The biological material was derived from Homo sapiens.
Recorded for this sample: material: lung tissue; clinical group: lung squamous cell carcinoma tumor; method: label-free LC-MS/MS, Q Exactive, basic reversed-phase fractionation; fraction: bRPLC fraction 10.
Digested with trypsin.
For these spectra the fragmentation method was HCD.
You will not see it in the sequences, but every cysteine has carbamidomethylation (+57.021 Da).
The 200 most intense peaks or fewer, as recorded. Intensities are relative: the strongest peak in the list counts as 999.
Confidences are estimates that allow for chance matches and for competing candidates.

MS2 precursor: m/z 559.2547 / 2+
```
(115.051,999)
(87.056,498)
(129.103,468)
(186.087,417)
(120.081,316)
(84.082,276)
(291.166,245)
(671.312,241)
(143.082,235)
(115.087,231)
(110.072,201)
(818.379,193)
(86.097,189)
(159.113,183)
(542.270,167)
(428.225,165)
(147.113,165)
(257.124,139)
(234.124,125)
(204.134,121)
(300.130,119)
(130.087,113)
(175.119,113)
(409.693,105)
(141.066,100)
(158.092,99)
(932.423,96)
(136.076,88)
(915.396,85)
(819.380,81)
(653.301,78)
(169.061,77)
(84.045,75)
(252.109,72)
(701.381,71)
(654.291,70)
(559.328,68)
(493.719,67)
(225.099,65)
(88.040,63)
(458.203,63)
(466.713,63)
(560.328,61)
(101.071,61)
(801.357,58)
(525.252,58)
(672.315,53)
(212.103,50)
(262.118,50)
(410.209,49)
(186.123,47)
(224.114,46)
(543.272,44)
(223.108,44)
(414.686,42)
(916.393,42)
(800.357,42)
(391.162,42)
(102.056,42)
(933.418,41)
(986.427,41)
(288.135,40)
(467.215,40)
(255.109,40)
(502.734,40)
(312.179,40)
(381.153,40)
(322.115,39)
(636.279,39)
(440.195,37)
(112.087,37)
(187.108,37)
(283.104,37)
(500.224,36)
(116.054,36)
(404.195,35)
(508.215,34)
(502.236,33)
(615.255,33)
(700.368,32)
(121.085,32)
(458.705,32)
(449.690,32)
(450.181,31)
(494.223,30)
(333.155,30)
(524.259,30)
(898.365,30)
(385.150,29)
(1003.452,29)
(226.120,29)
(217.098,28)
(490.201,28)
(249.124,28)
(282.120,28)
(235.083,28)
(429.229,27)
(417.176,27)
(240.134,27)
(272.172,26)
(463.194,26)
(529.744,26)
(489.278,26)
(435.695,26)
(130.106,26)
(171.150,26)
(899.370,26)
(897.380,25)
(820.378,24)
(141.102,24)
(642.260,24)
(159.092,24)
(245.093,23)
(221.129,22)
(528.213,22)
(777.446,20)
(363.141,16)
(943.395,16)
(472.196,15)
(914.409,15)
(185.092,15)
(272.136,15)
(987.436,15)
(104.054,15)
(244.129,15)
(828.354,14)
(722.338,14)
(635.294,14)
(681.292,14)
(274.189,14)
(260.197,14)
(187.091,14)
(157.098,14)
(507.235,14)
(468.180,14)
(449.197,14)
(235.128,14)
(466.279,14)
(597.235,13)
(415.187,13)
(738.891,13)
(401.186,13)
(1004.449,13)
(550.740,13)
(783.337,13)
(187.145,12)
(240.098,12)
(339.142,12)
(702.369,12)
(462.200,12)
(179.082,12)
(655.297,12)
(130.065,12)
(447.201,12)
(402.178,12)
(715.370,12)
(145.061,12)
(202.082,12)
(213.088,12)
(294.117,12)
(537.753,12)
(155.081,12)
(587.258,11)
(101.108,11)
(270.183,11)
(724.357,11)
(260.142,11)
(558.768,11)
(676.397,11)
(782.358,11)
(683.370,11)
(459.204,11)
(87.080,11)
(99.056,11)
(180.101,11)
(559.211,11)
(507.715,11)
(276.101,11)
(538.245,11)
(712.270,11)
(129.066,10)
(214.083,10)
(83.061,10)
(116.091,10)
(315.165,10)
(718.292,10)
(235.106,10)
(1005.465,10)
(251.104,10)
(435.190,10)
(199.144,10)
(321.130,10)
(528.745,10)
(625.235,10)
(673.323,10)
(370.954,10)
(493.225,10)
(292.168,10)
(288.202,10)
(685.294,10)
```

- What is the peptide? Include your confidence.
  (carb)-AANFENHSGK
Chance of being right: 99%

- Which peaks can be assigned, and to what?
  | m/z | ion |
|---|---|
| 115.051 | b1 |
| 87.056 | a1 |
| 129.103 | y1-H2O |
| 186.087 | b2 |
| 120.081 | imm(F) |
| 84.082 | imm(K-NH3) |
| 291.166 | y3 |
| 671.312 | y6 |
| 110.072 | imm(H) |
| 818.379 | y7 |
| 542.270 | y5 |
| 428.225 | y4 |
| 147.113 | y1 |
| 234.124 | int(NF-CO) |
| 204.134 | y2 |
| 300.130 | b3 |
| 130.087 | y1-NH3 |
| 409.693 | y7++ |
| 158.092 | a2 |
| 932.423 | y8 |
| 915.396 | y8-NH3 |
| 819.380 | y7 13C |
| 653.301 | y6-H2O |
| 84.045 | imm(E-H2O) |
| 252.109 | int(NH) |
| 654.291 | y6-NH3 |
| 493.719 | y9-NH3++ |
| 225.099 | int(HS) |
| 458.203 | y8-NH3++ |
| 466.713 | y8++ |
| 801.357 | y7-NH3 |
| 672.315 | y6 13C |
| 262.118 | int(NF) |
| 186.123 | y2-H2O |
| 224.114 | int(NH-CO) |
| 543.272 | y5 13C |
| 916.393 | y8-NH3 13C |
| 391.162 | int(NFE) |
| 102.056 | imm(E) |
| 986.427 | y9-NH3 |
| 467.215 | y8++ 13C |
| 502.734 | y9++ 13C |
| 381.153 | int(ENH) |
| 187.108 | y2-NH3 |
| 283.104 | b3-NH3 |
| 116.054 | b1 13C |
| 502.236 | y9++ |
| 121.085 | imm(F) 13C |
| 458.705 | y8-NH3++ 13C |
| 494.223 | y9-NH3++ 13C |
| 333.155 | int(ANF) |
| 524.259 | y5-H2O |
| 1003.452 | y9 |
| 282.120 | b3-H2O |
| 429.229 | y4 13C |
| 130.106 | y1-H2O 13C |
| 820.378 | y7 13C2 |
| 363.141 | int(ENH-H2O) |
| 914.409 | y8-H2O |
| 272.136 | a3 |
| 987.436 | y9-NH3 13C |
| 187.091 | b2 13C |
| 235.128 | int(NF-CO) 13C |
| 1004.449 | y9 13C |
| 550.740 | precursor-NH3++ |
| 339.142 | int(NHS) |
| 462.200 | int(ANFE) |
| 655.297 | y6-NH3 13C |
| 447.201 | b4 |
| 145.061 | int(SG) |
| 101.108 | imm(K) |
| 459.204 | y8-NH3++ 13C2 |
| 321.130 | int(NHS-H2O) |
| 673.323 | y6 13C2 |
| 493.225 | y9-H2O++ |
| 292.168 | y3 13C |

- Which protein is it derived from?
  Vinculin (VCL, P18206), residues 630 to 639.